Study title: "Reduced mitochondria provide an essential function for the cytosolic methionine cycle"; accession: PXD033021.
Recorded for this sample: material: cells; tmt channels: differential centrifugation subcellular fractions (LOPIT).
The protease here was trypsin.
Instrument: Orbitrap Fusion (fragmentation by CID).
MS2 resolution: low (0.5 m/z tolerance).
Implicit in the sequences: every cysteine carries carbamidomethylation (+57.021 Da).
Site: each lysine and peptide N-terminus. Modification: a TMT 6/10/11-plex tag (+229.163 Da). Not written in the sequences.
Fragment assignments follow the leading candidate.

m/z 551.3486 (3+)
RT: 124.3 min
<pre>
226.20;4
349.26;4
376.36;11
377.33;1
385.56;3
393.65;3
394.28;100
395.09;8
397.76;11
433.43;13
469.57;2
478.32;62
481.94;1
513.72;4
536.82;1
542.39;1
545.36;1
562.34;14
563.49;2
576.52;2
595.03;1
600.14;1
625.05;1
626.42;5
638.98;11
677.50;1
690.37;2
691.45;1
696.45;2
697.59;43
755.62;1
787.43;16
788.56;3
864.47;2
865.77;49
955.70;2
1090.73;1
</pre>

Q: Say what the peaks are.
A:
  376.36 y1+ +K
  562.34 y2+ +W
  690.37 y3+ +Q
  787.43 y4+ +P
  394.28 y4++
  955.70 y6+ +PA
  478.32 y6++
  626.42 b4+
  697.59 b5+ +A
  349.26 b5++
  397.76 b6++ +P
  865.77 b7+ +A
  433.43 b7++
  1090.73 b9+ +PQ
  638.98 b10++ +W
  469.57 y6-H2O++
  377.33 y1+ isotope
  563.49 y2+ isotope
  691.45 y3+ isotope
  788.56 y4+ isotope

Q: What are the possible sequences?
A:
#1 VLALAPAPQWK: 99%

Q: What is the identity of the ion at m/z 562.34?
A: m/z 562.34 is labelled y2+, which refers to the last 2 residues (WK), charge 1+.

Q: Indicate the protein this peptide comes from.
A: XRRM domain-containing protein (PAPYR_927, A0ABQ8UX31), residues 349 to 359; number of other genes with the same peptide: 1.

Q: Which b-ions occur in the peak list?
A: b4, b5, b6, b7, b9 and b10.